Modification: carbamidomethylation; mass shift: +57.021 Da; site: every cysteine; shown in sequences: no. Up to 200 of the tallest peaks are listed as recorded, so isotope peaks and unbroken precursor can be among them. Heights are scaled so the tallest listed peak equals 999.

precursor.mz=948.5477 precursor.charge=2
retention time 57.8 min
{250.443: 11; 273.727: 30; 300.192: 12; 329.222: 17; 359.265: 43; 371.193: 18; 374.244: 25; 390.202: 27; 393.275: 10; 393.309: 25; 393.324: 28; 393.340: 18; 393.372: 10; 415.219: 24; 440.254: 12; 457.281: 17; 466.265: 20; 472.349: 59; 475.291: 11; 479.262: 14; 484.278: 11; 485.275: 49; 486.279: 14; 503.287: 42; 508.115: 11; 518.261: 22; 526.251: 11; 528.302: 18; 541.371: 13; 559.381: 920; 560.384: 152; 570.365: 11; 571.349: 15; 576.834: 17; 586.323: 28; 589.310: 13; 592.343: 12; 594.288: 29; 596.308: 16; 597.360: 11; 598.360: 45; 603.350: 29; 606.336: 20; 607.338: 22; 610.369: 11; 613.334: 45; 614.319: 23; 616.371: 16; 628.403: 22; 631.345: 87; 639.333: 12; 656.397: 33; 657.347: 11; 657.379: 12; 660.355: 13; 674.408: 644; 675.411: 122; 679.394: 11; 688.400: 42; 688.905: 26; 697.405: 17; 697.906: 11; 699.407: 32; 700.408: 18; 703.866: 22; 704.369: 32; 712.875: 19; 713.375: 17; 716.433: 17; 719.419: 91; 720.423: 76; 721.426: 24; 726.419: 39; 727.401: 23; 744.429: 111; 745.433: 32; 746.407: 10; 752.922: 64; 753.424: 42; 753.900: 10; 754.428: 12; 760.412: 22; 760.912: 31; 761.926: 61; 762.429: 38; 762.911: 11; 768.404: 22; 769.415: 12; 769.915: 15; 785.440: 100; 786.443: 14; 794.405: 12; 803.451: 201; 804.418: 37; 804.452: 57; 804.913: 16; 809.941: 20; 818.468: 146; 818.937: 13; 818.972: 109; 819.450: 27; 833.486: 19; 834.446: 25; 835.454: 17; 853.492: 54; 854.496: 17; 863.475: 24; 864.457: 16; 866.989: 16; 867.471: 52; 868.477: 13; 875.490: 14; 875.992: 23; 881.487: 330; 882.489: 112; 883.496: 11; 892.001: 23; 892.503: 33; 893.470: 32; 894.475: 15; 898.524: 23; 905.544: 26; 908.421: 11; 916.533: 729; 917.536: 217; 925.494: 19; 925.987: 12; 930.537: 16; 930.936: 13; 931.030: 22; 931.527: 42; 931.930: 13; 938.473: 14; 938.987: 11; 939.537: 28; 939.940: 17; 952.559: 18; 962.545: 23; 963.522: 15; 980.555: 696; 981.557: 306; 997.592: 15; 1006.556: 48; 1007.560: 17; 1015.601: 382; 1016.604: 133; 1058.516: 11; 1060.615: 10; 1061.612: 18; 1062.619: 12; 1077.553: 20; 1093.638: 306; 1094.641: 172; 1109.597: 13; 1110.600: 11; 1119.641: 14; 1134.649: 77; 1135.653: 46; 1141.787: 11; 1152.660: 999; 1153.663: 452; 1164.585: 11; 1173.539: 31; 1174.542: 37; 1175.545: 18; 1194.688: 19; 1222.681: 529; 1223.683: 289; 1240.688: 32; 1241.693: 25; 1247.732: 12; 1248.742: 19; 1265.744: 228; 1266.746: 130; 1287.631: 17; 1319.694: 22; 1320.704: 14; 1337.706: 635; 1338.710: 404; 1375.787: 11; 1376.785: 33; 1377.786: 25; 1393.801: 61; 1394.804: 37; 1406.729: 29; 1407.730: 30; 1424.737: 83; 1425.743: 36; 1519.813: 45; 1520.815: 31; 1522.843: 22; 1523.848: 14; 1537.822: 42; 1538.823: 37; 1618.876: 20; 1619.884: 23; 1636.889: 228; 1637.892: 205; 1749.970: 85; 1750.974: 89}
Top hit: LFLEQIHVLEN(deam)SLVLK - confident, 99%
Formula: C89H146N20O25 | Mass error: +2.1 ppm | Cleavages seen: 15 of 15 | Neutral mass: 1895.081 Da | Residues whose order the peaks leave open: none
Ion assignments: 300.19 internal SLV, 359.27 y3, 371.19 internal LEQ, 374.24 b3, 390.20 internal FLE, 415.22 internal N(deam)SLV, 472.35 y4, 475.29 a4, 479.26 internal HVLE, 484.28 internal LEQI, 485.28 b4-H2O, 486.28 b4-H2O iso1, 503.29 b4, 518.26 internal FLEQ, 541.37 y5-H2O, 559.38 y5, 560.38 y5 iso1, 576.83 y10^2+, 603.35 a5, 613.33 b5-H2O, 614.32 b5-NH3, 631.35 b5, 656.40 y6-H2O, 657.38 y6-NH3, 660.36 b11-H2O^2+, 674.41 y6, 675.41 y6 iso1, 688.40 y12-H2O^2+, 688.91 y12-H2O^2+ iso1, 697.41 y12^2+, 697.91 y12^2+ iso1, 703.87 b12-H2O^2+, 704.37 b12-H2O^2+ iso1, 712.88 b12^2+, 713.38 b12^2+ iso1, 716.43 a6, 726.42 b6-H2O, 727.40 b6-NH3, 744.43 b6, 745.43 b6 iso1, 752.92 y13-H2O^2+, 753.42 y13-H2O^2+ iso1, 760.41 b13-H2O^2+, 760.91 b13-H2O^2+ iso1, 761.93 y13^2+, 762.43 y13^2+ iso1, 785.44 y7-H2O, 786.44 y7-H2O iso1, 803.45 y7, 804.45 y7 iso1, 809.94 b14-H2O^2+, 818.47 y14^2+, 818.97 y14^2+ iso1, 853.49 a7, 854.50 a7 iso1, 863.48 b7-H2O, 864.46 b7-NH3, 875.49 b15^2+, 875.99 b15^2+ iso1, 881.49 b7, 882.49 b7 iso1, 883.50 b7 iso2, 892.00 y15^2+, 892.50 y15^2+ iso1, 898.52 y8-H2O, 916.53 y8, 917.54 y8 iso1, 939.54 p-H2O^2+, 952.56 a8, 962.55 b8-H2O, 963.52 b8-NH3, 980.56 b8, 981.56 b8 iso1, 997.59 y9-H2O, 1015.60 y9, 1016.60 y9 iso1, 1093.64 b9, 1094.64 b9 iso1, 1134.65 y10-H2O, 1135.65 y10-H2O iso1, 1152.66 y10, 1153.66 y10 iso1, 1194.69 a10, 1222.68 b10, 1223.68 b10 iso1, 1247.73 y11-H2O, 1265.74 y11, 1266.75 y11 iso1, 1319.69 b11-H2O, 1320.70 b11-H2O iso1, 1337.71 b11, 1338.71 b11 iso1, 1375.79 y12-H2O, 1376.79 y12-NH3, 1377.79 y12-NH3 iso1, 1393.80 y12, 1394.80 y12 iso1, 1406.73 b12-H2O, 1407.73 b12-H2O iso1, 1424.74 b12, 1425.74 b12 iso1, 1519.81 b13-H2O, 1520.82 b13-H2O iso1, 1522.84 y13, 1523.85 y13 iso1, 1537.82 b13, 1538.82 b13 iso1, 1618.88 b14-H2O, 1619.88 b14-H2O iso1, 1636.89 b14, 1637.89 b14 iso1, 1749.97 b15, 1750.97 b15 iso1

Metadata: In terms of species, the sample is from Mus musculus. Recorded for this sample: genotype: humanized sickle cell disease (Townes); material: urinary exosomes. For digestion, trypsin was used. The mass spectrometer used was LTQ Orbitrap, with CID as the fragmentation method.